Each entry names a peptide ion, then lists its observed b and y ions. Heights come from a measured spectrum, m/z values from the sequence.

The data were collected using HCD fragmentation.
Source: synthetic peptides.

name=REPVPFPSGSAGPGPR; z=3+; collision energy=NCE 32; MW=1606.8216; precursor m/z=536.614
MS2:
  175.119 (1) [y1+]
  213.627 (2) [y4++]
  241.640 (3) [b4++]
  242.137 (1) [y5++]
  286.151 (2) [b2+]
  290.166 (14) [b5++]
  329.193 (2) [y3+]
  383.204 (3) [b3+]
  412.227 (1) [b7++]
  426.246 (9) [y4+]
  441.725 (44) [y10++]
  482.272 (100) [b4+]
  483.267 (38) [y5+]
  554.305 (9) [y6+]
  579.325 (2) [b5+]
  641.337 (8) [y7+]
  726.393 (74) [b6+]
  785.390 (38) [y9+]
  882.443 (47) [y10+]
  910.478 (1) [b8+]
  967.500 (1) [b9+]
  1029.511 (3) [y11+]

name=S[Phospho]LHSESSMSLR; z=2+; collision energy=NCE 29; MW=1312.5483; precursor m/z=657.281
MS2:
  175.119 (7) [y1+]
  375.235 (3) [y3+]
  418.149 (10) [b3+]
  505.181 (1) [b4+]
  506.276 (2) [y4+]
  517.240 (67) [y9++]
  573.782 (8) [y10++]
  593.308 (6) [y5+]
  634.223 (2) [b5+]
  680.340 (16) [y6+]
  809.382 (19) [y7+]
  896.414 (100) [y8+]
  1033.473 (4) [y9+]

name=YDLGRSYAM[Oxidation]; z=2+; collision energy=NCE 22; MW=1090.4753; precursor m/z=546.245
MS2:
  166.053 (64) [y1+]
  237.090 (33) [y2+]
  279.098 (76) [b2+]
  392.182 (12) [b3+]
  400.154 (4) [y3+]
  407.200 (38) [y7++]
  449.203 (1) [b4+]
  463.722 (4) [b8++]
  464.713 (4) [y8++]
  487.186 (4) [y4+]
  605.304 (7) [b5+]
  643.287 (6) [y5+]
  692.336 (5) [b6+]
  700.308 (72) [y6+]
  813.392 (100) [y7+]
  855.400 (33) [b7+]
  926.437 (66) [b8+]
  928.419 (39) [y8+]

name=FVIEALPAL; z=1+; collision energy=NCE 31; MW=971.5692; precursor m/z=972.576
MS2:
  132.102 (2) [y1+]
  203.139 (7) [y2+]
  247.144 (50) [b2+]
  300.192 (78) [y3+]
  360.228 (33) [b3+]
  413.276 (22) [y4+]
  489.271 (41) [b4+]
  560.308 (100) [b5+]
  673.392 (10) [b6+]

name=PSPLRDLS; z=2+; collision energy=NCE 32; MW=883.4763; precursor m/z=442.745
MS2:
  106.050 (4) [y1+]
  185.092 (21) [b2+]
  333.682 (3) [b6++]
  350.703 (28) [y6++]
  390.224 (1) [b7++]
  490.262 (4) [y4+]
  603.346 (12) [y5+]
  666.357 (2) [b6+]
  700.399 (100) [y6+]
  787.431 (46) [y7+]

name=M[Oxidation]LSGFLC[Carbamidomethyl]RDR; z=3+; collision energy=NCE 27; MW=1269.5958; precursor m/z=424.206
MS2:
  175.119 (12) [y1+]
  261.127 (5) [b2+]
  290.146 (3) [y2+]
  303.642 (5) [y4++]
  360.185 (13) [y5++]
  433.719 (6) [y6++]
  462.229 (20) [y7++]
  505.745 (100) [y8++]
  562.287 (24) [y9++]